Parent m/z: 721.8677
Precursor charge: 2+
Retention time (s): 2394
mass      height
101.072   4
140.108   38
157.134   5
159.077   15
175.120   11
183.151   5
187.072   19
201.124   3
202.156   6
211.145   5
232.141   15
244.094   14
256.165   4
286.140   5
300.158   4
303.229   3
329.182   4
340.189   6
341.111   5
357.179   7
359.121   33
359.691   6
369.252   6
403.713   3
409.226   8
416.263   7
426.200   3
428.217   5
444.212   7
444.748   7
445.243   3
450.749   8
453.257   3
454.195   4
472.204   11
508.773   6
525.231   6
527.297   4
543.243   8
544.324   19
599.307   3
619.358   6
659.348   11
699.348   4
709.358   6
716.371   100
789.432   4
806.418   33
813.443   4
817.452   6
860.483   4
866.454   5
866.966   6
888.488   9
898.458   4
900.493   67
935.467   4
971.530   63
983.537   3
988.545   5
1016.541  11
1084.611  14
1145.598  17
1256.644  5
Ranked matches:
- DAGDLAK(prop)GDQK(prop)GR (good, 90%)
Mods: propionylation on K7 and propionylation on K11 | Theoretical neutral mass: 1441.7161 Da | Protein: Exosome RNA helicase MTR4 (MTREX, P42285) | Residues: 352-364 | Neutral mass: 1441.721 Da
Fragment annotation: y6 at 716.371, y7 at 900.493, y8 at 971.530, b4 at 359.121, y4 at 544.324, b2 at 187.072, y2 at 232.141, a2 at 159.077, y9 at 1084.611, b3 at 244.094, b5 at 472.204, y5 at 659.348, y1 at 175.120, b6 at 543.243, y7^2+ at 450.749, a5 at 444.212, y3 at 416.263, int K(prop)GD at 357.179, int LAK(prop) at 369.252, b6-H2O at 525.231, b7-H2O at 709.358, int DQK(prop) at 428.217, int GDL at 286.140, b4-H2O at 341.111, int DLA at 300.158, Imm-Q at 101.072, y6-NH3 at 699.348, y4-NH3 at 527.297, int AK(prop) at 256.165, b5-H2O at 454.195

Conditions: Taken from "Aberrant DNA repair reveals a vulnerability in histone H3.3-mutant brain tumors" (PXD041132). The sample is from Homo sapiens. Sample details: strain: U2OS; material: cells (histone gel bands from total extract). Proteolytic enzyme: trypsin. For these measurements the instrument was Q Exactive HF and fragmentation was done by HCD.